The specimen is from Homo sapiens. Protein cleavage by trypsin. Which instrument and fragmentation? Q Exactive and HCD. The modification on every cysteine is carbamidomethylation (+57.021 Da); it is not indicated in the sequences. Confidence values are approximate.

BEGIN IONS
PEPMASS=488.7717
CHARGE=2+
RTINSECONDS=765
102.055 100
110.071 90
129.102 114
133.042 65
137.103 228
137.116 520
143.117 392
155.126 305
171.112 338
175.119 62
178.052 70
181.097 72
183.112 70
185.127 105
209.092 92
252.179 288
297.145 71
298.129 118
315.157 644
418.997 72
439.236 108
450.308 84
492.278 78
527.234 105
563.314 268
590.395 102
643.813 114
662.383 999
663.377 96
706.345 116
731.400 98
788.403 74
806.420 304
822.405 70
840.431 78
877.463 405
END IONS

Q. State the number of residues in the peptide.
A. Its length is 7 residues.

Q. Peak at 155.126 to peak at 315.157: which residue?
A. The peaks are 160.031 apart, matching cysteine (C) with carbamidomethylation with residue mass 160.031.

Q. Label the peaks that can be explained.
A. 102.055 [immonium E], 133.042 [immonium C(cam)], 137.116 [y1-H2O], 155.126 [y1], 297.145 [y2-H2O], 298.129 [y2-NH3], 315.157 [y2], 662.383 [b5], 822.405 [b6], 840.431 [y6]

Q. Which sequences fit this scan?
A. K[Label:13C(6)15N(2)]K[Label:13C(6)15N(2)]PYECK[Label:13C(6)15N(2)] (95%)

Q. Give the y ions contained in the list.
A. y1, y2 and y6.

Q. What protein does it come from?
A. Zinc finger protein 763 (ZNF763, Q0D2J5), residues 365 to 371 (not unique: other genes encoding it, 14).

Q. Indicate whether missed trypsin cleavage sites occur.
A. None.

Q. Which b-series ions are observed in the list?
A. b5 and b6.